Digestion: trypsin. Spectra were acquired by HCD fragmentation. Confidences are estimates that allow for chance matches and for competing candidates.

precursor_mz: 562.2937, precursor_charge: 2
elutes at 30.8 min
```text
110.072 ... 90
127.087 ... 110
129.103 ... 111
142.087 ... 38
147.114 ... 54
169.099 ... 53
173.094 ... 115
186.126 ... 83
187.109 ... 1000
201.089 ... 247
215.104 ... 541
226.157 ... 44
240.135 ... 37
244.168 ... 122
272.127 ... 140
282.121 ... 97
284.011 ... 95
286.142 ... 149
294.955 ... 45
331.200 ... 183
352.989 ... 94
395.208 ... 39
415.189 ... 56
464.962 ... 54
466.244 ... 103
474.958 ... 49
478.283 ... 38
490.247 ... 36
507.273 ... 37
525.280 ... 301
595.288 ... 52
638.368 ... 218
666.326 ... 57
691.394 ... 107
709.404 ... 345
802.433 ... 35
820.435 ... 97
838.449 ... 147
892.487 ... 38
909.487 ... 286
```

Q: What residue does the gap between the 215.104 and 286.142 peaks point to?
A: Measured gap 71.038 versus residue mass 71.037: a match to alanine (A).

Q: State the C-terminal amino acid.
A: Lysine, K.

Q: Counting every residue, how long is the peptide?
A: 11 amino acid residues.

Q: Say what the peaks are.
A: imm H at 110.07 | y(1)-H2O at 129.10 | y(1) at 147.11 | internal-AE-CO at 173.09 | a(2) at 187.11 | internal-AE at 201.09 | b(2) at 215.10 | y(2)-H2O at 226.16 | y(2) at 244.17 | internal-AEA at 272.13 | internal-GHS at 282.12 | b(3) at 286.14 | y(3) at 331.20 | internal-LGHS at 395.21 | b(4) at 415.19 | y(5)-H2O at 507.27 | y(5) at 525.28 | y(6) at 638.37 | y(7)-H2O at 691.39 | y(7) at 709.40 | y(8)-H2O at 820.44 | y(8) at 838.45 | y(9) at 909.49

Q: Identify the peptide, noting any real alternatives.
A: N[Deamidated]VAEALGHSPK
Reliability: near certain

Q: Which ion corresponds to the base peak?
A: The peak at m/z 187.109 is a(2): the first 2 residues (NV), charge 1+, minus CO.

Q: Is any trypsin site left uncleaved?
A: Zero missed sites.